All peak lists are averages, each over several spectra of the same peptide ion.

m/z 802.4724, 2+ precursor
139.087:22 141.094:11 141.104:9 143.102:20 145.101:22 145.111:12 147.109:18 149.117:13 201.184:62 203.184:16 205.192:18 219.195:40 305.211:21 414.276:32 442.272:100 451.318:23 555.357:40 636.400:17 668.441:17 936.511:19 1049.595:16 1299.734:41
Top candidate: [iTRAQ8plex]-HIIGQDNAK[iTRAQ8plex]
Probability: 99%
Modified residues: an iTRAQ 8-plex tag on the N-terminus and an iTRAQ 8-plex tag on K9
Matched intensity: 49%
Peak assignments: intact tag = 305.211 | a1 = 414.276 | b1 = 442.272 | y1 = 451.318 | b2 = 555.357 | y3 = 636.400 | b3 = 668.441 | y6 = 936.511 | y7 = 1049.595

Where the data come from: This sample is of Escherichia coli origin. Fragmentation technique: HCD.